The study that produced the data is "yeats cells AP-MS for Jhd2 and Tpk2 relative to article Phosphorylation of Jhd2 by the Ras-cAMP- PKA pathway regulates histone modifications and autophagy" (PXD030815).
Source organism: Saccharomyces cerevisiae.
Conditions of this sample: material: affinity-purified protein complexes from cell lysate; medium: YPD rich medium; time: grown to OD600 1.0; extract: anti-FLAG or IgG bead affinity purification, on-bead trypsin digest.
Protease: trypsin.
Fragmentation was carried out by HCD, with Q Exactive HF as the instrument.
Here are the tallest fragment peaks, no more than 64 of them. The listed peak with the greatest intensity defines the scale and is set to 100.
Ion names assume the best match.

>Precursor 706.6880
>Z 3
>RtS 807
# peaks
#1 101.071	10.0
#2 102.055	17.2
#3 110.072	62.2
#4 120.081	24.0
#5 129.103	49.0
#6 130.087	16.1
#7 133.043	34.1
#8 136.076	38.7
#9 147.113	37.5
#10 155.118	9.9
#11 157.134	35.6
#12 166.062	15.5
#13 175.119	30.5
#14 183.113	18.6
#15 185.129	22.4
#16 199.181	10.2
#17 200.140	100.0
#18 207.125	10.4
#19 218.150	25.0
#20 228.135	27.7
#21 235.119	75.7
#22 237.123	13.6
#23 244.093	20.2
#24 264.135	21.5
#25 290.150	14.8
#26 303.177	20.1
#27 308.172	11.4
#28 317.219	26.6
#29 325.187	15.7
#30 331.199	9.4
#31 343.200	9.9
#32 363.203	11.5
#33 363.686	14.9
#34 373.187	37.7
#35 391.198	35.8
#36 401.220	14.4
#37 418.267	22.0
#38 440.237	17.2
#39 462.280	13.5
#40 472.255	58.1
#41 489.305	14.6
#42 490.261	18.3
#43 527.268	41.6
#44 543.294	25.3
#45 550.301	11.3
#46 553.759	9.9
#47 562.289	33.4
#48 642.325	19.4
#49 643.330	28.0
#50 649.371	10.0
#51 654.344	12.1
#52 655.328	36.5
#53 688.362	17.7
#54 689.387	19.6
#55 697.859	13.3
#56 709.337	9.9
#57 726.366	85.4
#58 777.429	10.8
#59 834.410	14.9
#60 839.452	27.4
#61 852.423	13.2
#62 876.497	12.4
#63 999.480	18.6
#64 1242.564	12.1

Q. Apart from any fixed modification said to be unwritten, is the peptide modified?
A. Yes. The peptide carries the following: carbamidomethylation on C11.

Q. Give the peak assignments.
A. 200.140 = a2; 726.366 = y6; 110.072 = imm H; 527.268 = y4; 655.328 = y5; 133.043 = imm C(cam); 175.119 = y1; 228.135 = b2; 839.452 = y7; 264.135 = y4²⁺; 303.177 = y2; 999.480 = y8; 440.237 = y3; 102.055 = imm E; 325.187 = b3; 363.686 = y6²⁺; 876.497 = b8; 1242.564 = y10; 550.301 = int. PHTTL; 777.429 = b7; 101.071 = imm Q; 649.371 = int. PHTTLV; 709.337 = y6-NH3

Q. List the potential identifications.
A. NLPHTTLVNEC[+57.0215]IAQSHQR, 99%

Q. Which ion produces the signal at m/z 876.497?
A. At m/z 876.497 the ion is b8, which denotes the first 8 residues (NLPHTTLV), charge 1+.

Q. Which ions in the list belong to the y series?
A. y1, y2, y3, y4, y5, y6, y7, y8 and y10.